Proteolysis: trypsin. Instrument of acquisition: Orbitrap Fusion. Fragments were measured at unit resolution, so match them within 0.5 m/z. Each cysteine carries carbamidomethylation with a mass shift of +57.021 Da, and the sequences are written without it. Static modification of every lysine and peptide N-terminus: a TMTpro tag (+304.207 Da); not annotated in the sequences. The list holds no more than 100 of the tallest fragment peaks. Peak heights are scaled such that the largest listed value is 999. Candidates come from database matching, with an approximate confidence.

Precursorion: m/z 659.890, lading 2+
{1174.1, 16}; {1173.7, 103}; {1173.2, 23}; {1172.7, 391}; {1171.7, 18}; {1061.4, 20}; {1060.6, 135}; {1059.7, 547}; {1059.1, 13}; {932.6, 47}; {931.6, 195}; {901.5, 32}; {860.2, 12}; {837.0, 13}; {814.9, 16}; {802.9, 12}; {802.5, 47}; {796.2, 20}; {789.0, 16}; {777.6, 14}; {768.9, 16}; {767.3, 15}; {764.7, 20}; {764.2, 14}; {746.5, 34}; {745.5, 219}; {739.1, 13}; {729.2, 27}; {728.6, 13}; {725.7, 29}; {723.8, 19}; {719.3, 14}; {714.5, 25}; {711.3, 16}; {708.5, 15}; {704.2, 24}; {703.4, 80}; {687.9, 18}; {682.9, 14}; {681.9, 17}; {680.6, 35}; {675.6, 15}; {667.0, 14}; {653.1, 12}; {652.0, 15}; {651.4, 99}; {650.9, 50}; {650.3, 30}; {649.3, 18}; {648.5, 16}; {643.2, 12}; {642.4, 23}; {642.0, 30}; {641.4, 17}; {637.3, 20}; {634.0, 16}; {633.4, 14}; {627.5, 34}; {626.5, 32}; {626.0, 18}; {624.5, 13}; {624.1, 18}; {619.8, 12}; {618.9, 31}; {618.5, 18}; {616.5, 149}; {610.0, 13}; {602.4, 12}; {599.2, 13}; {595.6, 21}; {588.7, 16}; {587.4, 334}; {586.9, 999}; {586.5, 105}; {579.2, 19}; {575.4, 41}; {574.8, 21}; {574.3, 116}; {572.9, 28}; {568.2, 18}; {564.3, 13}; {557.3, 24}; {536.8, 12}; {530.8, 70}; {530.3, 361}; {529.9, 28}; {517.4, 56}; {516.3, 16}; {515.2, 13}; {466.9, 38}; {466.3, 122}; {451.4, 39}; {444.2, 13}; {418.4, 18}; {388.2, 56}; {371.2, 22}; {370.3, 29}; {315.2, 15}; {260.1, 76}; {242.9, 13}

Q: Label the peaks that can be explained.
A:
* 260.1 = y2+
* 388.2 = y3+
* 574.3 = y4+
* 703.4 = y5+
* 802.5 = y6+
* 901.5 = y7+
* 517.4 = b2+
* 616.5 = b3+
* 745.5 = b4+
* 931.6 = b5+
* 1059.7 = b6+
* 1172.7 = b7+
* 370.3 = y3-H2O+
* 557.3 = y4-NH3+
* 650.9 = precursor-H2O++
* 704.2 = y5+ isotope
* 746.5 = b4+ isotope
* 932.6 = b5+ isotope
* 1060.6 = b6+ isotope

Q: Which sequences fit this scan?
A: LVVEWQLQ (prob. 0.99)

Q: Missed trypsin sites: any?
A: The peptide contains none.

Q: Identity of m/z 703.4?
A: The peak at m/z 703.4 comes from y5+, that is, the last 5 residues (EWQLQ), charge 1+.

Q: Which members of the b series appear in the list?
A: b2, b3, b4, b5, b6 and b7.

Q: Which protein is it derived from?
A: NPC intracellular cholesterol transporter 2 (EGK_18376, G7MYT1), residues 124 to 131; the same sequence is also encoded elsewhere (other genes: 1).